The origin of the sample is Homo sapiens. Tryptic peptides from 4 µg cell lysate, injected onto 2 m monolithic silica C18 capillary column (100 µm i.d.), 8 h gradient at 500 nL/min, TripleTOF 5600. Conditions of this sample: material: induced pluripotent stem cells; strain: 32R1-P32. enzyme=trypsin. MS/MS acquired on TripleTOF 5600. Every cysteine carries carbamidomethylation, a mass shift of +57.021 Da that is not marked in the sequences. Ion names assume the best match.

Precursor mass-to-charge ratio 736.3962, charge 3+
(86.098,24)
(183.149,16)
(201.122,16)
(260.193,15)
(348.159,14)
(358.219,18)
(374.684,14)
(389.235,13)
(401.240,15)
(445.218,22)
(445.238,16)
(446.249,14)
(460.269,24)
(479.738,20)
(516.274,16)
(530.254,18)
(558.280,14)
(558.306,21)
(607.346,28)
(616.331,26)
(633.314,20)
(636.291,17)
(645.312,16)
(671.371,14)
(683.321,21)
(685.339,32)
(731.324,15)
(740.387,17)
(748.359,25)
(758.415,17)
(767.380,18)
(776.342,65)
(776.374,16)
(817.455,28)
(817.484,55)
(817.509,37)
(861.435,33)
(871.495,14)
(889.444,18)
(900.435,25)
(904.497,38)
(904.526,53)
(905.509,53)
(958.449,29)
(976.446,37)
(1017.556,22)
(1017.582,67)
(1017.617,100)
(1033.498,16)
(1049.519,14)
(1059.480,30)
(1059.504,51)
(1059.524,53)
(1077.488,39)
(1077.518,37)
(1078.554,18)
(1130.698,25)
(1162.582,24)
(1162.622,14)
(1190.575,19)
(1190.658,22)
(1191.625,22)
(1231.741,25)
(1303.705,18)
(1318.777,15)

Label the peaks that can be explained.
y2 (260.193), y3 (389.235), y4 (460.269), y5 (607.346), y7 (817.484), y8 (904.526), y9 (1017.582), y10 (1130.698), y11 (1231.741), y12 (1318.777), b3^2 (201.122), b5 (616.331), b6 (776.342), b7 (889.444), b7^2 (445.218), b9 (1077.518), b10 (1190.575), b11 (1303.705), b8-H2O (958.449), b8-H2O^2 (479.738), b9-H2O (1059.504), b9-H2O^2 (530.254), a6 (748.359), a9 (1049.519), int FAE (348.159), L/I immonium (86.098)

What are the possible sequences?
RPFSQCLSTIISPLFAELK
Estimated probability: 99%

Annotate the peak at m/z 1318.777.
What appears at m/z 1318.777 is y12, namely the last 12 residues (STIISPLFAELK), charge 1+.

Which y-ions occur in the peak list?
y2, y3, y4, y5, y7, y8, y9, y10, y11 and y12.

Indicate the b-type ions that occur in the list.
b3, b5, b6, b7, b9, b10 and b11.